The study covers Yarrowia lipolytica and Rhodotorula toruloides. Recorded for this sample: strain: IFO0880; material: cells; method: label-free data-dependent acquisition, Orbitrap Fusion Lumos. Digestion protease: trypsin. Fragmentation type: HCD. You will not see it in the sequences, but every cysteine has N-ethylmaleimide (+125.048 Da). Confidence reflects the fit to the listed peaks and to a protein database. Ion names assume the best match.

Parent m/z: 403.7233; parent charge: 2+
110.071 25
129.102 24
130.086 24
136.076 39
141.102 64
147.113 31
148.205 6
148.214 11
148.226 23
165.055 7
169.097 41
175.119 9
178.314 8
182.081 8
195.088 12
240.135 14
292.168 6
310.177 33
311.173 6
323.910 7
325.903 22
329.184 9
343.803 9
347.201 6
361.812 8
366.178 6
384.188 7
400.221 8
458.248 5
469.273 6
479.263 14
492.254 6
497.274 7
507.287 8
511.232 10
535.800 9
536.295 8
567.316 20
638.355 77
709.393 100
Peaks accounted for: y7 709.393; y6 638.355; a2 141.102; b2 169.097; Imm-Y 136.076; y2 310.177; y1 147.113; y1-H2O 129.102; y1-NH3 130.086; y5 567.316; b3 240.135; b6-H2O 479.263; AGSL internal 329.184; b5 384.188; b6 497.274; y2-H2O 292.168; b5-H2O 366.178
Top candidate: PAAGSLYK
Est. probability: 99%
Alternative assignments: nothing close
Chemical formula: C37H59N9O11 | Theoretical neutral mass: 805.4334 Da | Mass error: -1.7 ppm | Share of listed intensity explained: 69% | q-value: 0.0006 | Residues the ladder does not order: G4-S5